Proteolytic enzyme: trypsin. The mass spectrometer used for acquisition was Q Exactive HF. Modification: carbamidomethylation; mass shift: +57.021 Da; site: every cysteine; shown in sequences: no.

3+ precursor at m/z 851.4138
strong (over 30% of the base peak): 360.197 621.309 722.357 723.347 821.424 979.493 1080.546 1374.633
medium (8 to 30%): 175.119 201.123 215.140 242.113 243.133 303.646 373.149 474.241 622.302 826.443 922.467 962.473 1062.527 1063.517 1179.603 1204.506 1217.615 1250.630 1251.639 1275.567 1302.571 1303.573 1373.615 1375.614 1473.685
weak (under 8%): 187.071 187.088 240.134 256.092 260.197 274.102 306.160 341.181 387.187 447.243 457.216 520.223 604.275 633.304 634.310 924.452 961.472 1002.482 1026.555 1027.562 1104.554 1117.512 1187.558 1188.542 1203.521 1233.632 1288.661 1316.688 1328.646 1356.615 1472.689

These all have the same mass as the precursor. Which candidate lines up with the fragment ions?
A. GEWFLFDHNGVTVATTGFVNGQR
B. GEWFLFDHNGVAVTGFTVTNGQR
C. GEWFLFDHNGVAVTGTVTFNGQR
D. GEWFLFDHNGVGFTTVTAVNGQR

C
The b and y ion matches total 11 for A, 16 for B, 19 for C and 10 for D.

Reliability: near certain, 99%
Assigned peaks:
ion	m/z
y1	175.119
b2	187.071
internal VT	201.123
y3	360.197
b3	373.149
y4-NH3	457.216
y4	474.241
b4	520.223
y5-NH3	604.275
y5	621.309
b5	633.304
y6	722.357
y7	821.424
y8	922.467
y9-H2O	961.472
y9-NH3	962.473
y9	979.493
y10-H2O	1062.527
y10-NH3	1063.517
y10	1080.546
y11	1179.603
b10	1203.521
y12-NH3	1233.632
y12	1250.630
y12 13C	1251.639
b11	1302.571
b12-NH3	1356.615
b12	1373.615
b13	1472.689